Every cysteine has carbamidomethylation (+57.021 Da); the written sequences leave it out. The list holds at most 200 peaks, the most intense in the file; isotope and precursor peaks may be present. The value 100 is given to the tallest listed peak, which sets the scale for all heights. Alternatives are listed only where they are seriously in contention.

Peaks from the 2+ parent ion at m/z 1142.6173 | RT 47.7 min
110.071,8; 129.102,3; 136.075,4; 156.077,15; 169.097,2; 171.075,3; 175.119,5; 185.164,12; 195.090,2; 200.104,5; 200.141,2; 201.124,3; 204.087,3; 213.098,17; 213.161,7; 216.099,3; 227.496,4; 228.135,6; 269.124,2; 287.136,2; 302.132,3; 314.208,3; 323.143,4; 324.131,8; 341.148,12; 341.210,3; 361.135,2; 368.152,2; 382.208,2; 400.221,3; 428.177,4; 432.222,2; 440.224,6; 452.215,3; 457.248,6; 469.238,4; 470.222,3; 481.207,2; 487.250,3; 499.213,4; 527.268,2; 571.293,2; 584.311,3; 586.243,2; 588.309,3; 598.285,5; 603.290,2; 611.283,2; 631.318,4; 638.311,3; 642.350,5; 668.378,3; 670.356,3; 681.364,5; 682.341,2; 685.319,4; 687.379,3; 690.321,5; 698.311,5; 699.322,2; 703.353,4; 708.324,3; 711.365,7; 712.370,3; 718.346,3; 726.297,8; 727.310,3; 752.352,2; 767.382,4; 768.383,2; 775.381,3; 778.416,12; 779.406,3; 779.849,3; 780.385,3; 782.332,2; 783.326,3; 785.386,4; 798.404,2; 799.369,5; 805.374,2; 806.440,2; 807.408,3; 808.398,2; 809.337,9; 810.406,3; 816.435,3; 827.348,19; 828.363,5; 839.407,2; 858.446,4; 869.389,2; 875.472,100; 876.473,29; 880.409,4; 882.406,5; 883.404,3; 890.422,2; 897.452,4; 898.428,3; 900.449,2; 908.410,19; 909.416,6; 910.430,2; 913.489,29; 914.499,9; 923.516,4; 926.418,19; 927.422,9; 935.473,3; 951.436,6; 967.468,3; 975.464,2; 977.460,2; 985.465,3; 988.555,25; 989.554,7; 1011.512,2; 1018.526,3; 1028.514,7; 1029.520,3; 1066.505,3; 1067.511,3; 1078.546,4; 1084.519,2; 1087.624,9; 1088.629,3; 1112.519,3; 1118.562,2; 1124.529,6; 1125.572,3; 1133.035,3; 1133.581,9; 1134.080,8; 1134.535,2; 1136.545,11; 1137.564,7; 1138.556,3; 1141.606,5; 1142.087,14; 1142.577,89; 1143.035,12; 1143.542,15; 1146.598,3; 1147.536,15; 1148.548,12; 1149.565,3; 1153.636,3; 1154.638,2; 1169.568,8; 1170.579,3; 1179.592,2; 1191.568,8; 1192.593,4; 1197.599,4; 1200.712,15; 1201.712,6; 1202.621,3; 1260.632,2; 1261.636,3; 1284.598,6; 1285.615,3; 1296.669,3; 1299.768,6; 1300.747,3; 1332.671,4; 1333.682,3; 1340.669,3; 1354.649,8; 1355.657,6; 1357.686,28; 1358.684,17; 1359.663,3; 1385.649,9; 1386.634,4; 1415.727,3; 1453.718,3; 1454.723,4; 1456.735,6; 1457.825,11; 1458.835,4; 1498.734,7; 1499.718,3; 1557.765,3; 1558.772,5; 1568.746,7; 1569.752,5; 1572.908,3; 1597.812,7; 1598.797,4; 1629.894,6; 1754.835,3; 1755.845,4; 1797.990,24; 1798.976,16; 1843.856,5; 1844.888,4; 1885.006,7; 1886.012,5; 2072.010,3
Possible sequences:
  QASLSPAGDSAVLVLPPPPSPGAR - fairly confident, 95%
Calculated monoisotopic mass: 2283.2223 Da; Matched intensity: 27%; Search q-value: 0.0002; Protein's organism: Bos taurus; Measured neutral mass: 2283.220 Da; Order taken from the database: Q1-A2, G8-D9, S10-A11, P21-A23
Annotation: 175.12 y1, 200.10 b2, 269.12 b3-18, 287.14 b3, 382.21 b4-18, 400.22 b4, 428.18 int PAGDS, 469.24 b5-18, 470.22 b5-17, 487.25 b5, 499.21 int PAGDSA, 584.31 b6, 638.31 b7-17, 681.36 y7, 778.42 y8, 806.44 y17-18^2, 858.45 y9-17, 875.47 y9, 876.47 y9 iso1, 985.47 b11, 988.56 y10, 989.55 y10 iso1, 1066.51 b12-18, 1067.51 b12-17, 1084.52 b12, 1087.62 y11, 1088.63 y11 iso1, 1179.59 b13-18, 1197.60 b13, 1200.71 y12, 1201.71 y12 iso1, 1296.67 b14, 1299.77 y13, 1457.83 y15, 1458.84 y15 iso1, 1629.89 y17, 1797.99 b19, 1885.01 b20, 1886.01 b20 iso1

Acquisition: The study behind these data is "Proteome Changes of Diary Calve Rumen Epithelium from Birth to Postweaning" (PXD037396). Sample species: Bos taurus. Sample conditions: strain: Holstein; material: rumen epithelium. Protease used: trypsin. Peptides were fragmented with HCD and the spectra were recorded on Q Exactive HF.